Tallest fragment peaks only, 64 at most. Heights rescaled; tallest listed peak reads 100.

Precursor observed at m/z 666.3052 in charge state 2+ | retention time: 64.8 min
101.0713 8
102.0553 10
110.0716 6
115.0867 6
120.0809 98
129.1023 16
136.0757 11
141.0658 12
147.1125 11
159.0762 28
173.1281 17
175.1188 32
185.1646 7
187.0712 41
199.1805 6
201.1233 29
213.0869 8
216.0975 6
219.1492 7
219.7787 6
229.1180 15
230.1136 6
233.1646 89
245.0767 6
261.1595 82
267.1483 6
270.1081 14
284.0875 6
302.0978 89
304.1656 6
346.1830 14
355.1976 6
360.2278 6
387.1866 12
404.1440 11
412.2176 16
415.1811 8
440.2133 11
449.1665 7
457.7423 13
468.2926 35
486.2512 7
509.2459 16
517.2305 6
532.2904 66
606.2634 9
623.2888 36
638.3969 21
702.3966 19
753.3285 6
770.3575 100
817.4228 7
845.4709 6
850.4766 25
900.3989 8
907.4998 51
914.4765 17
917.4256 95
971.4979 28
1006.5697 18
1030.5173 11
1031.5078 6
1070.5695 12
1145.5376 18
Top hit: GEDLFFNYGNR
Estimated probability: 99%
Mods: none | Elemental formula: C60H82N16O19 | Precursor mass error: +1.2 ppm | Matched intensity: 49% | Organism: Homo sapiens | Order taken from the database: G1-E2, G9-N10
Labelled peaks:
  770.3575 y6
  120.0809 imm F
  917.4256 y7
  302.0978 b3
  187.0712 b2
  623.2888 y5
  175.1188 y1
  201.1233 internal DL-CO
  159.0762 a2
  1145.5376 y9
  509.2459 y4
  229.1180 internal DL
  346.1830 y3
  387.1866 a4
  1030.5173 y8
  136.0757 imm Y
  102.0553 imm E
  606.2634 y5-NH3
  415.1811 b4
  900.3989 y7-NH3
  284.0875 b3-H2O
  753.3285 y6-NH3
  245.0767 internal ED
Probable second peptide in the scan: FLVGPDGIPIM[Oxidation]R, 2+, precursor 665.86. Ions: b2 261.1595, b3 360.2278, y4 532.2904, y6 702.3966, y7 817.4228, y8 914.4765, y9 971.4979, y10 1070.5695

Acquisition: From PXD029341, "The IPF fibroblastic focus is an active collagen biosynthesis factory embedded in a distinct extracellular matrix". The biological material was derived from Homo sapiens. Conditions of this sample: material: lung tissue, laser capture microdissected; clinical group: non-fibrotic control. Protein cleavage by trypsin. The instrument in this experiment was Q Exactive HF; ions were fragmented by HCD.